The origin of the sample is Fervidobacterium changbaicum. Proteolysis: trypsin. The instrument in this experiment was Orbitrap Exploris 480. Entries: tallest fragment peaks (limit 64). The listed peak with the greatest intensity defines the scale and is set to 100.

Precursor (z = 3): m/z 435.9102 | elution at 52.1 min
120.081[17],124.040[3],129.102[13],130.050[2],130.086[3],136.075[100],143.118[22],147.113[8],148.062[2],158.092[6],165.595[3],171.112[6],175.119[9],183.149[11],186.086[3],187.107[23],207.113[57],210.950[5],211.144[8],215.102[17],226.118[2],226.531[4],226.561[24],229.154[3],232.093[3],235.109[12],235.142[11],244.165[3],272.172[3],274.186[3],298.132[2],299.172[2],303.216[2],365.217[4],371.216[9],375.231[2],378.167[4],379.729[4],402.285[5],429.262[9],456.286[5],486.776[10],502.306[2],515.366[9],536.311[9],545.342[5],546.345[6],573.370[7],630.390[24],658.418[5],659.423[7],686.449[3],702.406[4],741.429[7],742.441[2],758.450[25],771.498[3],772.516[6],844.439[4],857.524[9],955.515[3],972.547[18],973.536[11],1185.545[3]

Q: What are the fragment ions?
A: 147.113 = y1, 303.216 = y2, 402.285 = y3, 515.366 = y4, 630.390 = y5, 758.450 = y6, 379.729 = y6²⁺, 857.524 = y7, 429.262 = y7²⁺, 972.547 = y8, 486.776 = y8²⁺, 536.311 = y9²⁺, 235.109 = b2, 129.102 = y1-H2O, 130.086 = y1-NH3, 741.429 = y6-NH3, 371.216 = y6-NH3²⁺, 955.515 = y8-NH3, 207.113 = a2, 187.107 = int. VD-CO, 215.102 = int. VD, 378.167 = int. YVD, 136.075 = immonium Y

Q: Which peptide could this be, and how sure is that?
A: AYVDVQDIVRK
Match probability: 99%

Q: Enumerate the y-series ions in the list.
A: y1, y2, y3, y4, y5, y6, y7, y8 and y9.